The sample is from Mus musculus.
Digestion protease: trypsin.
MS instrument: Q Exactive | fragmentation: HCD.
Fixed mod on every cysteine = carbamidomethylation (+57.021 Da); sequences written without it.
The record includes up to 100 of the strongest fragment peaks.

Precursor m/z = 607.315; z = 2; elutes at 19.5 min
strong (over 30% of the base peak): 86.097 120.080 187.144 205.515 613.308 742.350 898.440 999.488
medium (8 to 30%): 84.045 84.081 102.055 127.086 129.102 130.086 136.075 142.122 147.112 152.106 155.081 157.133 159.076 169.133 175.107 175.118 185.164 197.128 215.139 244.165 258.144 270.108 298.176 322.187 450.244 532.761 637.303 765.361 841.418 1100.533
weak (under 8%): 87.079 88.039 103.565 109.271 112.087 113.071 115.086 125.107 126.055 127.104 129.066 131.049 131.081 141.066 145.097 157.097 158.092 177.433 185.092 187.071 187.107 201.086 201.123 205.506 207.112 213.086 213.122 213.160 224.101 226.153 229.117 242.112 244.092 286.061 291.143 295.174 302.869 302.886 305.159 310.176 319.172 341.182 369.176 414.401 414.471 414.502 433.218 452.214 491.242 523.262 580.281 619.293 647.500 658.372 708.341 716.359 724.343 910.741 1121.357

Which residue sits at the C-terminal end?
Arginine, R.

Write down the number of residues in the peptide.
10 amino acid residues.

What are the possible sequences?
  LTTGVEYQFR | secure, 99%

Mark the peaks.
{"84.045": "immonium E-H2O", "86.097": "immonium L/I", "102.055": "immonium E", "112.087": "immonium R-NH3", "120.080": "immonium F", "129.102": "internal-GV-CO", "131.081": "internal-TG-CO", "136.075": "immonium Y", "141.066": "internal-TG-H2O", "157.097": "internal-GV", "158.092": "y1-NH3+", "159.076": "internal-TG", "175.118": "y1+", "187.144": "a2+", "197.128": "b2-H2O+", "201.123": "internal-VE-CO", "215.139": "b2+", "229.117": "internal-VE", "258.144": "internal-TGV", "298.176": "b3-H2O+", "305.159": "y2-NH3+", "322.187": "y2+", "433.218": "y3-NH3+", "450.244": "y3+", "491.242": "y8-H2O++", "613.308": "y4+", "724.343": "y5-H2O+", "742.350": "y5+", "841.418": "y6+", "898.440": "y7+", "999.488": "y8+", "1100.533": "y9+"}

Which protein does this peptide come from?
Titin (Ttn, A2ASS6), residues 23012 to 23021.

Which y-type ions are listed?
y1, y2, y3, y4, y5, y6, y7, y8 and y9.